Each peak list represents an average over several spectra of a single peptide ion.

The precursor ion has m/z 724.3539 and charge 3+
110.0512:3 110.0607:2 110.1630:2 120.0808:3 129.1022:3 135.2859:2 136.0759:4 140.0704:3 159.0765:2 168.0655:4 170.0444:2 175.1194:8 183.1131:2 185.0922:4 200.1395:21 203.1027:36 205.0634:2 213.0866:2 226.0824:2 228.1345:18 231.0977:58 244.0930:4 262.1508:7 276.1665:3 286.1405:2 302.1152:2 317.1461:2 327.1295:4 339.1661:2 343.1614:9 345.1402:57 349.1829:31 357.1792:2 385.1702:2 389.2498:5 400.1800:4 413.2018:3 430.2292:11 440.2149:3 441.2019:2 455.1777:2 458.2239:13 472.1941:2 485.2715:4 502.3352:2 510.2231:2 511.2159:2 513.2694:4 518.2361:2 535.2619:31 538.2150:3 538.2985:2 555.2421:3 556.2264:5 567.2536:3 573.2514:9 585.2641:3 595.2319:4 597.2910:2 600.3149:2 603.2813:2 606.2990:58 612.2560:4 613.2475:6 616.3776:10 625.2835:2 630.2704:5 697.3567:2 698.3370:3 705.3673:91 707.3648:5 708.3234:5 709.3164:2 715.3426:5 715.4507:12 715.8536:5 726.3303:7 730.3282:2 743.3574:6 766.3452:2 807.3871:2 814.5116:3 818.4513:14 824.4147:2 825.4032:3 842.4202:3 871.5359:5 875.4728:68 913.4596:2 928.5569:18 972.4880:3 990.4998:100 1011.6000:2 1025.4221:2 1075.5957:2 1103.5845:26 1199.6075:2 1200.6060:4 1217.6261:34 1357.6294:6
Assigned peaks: y1 at 175.1194; y2 at 276.1665; y3 at 389.2498; y4 at 502.3352; y5 at 616.3776; y6 at 715.4507; y7 at 814.5116; y8 at 871.5359; y9 at 928.5569; y10 at 1075.5957; y10^2 at 538.2985; b3 at 302.1152; b6 at 603.2813; b7 at 766.3452; b10 at 1025.4221; y10-CH4SO at 1011.6000; b6-H2O at 585.2641; immonium Y at 136.0759
What it could be:
1. GPM[Oxidation]STLYGSDAM[Oxidation]GGVVNIITR (probable, 90%)
Mods: oxidation on M3 and oxidation on M12
Theoretical neutral mass: 2170.0398 Da
Explained intensity: 9%

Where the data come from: The sample derives from Escherichia coli. Fragmented using HCD.